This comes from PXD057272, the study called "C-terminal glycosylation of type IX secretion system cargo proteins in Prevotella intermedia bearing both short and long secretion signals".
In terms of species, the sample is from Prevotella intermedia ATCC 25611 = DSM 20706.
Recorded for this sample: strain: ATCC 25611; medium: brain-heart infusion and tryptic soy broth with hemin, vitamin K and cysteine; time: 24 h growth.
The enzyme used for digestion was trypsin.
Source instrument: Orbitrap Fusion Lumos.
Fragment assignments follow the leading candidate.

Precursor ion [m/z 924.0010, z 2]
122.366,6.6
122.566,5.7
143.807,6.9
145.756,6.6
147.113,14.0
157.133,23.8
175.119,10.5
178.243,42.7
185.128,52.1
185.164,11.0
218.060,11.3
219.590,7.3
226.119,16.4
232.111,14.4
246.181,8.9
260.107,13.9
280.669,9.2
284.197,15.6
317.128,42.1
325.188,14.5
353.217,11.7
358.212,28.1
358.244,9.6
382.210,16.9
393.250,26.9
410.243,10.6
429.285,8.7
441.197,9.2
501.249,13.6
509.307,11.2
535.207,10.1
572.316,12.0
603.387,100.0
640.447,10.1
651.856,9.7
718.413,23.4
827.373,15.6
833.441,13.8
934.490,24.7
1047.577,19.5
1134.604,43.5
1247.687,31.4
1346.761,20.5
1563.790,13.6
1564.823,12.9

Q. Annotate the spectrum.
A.
ion	m/z
y1 +K	147.113
y2 +V	246.181
y3 +F	393.250
y5 +PL	603.387
y6 +D	718.413
y7 +D	833.441
y8 +T	934.490
y9 +L	1047.577
y10 +S	1134.604
y11 +L	1247.687
y12 +V	1346.761
b2 +AL	185.128
b3 +V	284.197
b5 +GC[Carbamidomethyl]	501.249
a2	157.133
internal-GC[Carbamidomethyl]	218.060
internal-C[Carbamidomethyl]V-CO	232.111
internal-C[Carbamidomethyl]V	260.107
internal-VGC[Carbamidomethyl]	317.128
internal-PLF	358.212
internal-DDPL	441.197

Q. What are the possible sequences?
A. ALVGC[Carbamidomethyl]VLSLTDDPLFVK (99%)

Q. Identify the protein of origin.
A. Tetratricopeptide repeat protein (CUC04_08790, A0A2G9ICG7), residues 223 to 239; it is shared, with other genes numbering 3.

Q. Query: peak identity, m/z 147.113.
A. mz=147.113; ion=y1; description=the last residue (K), charge 1+

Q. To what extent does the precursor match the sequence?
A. That is an error of -1.9 ppm, since the calculated m/z is 924.0028.

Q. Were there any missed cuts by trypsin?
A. None were missed.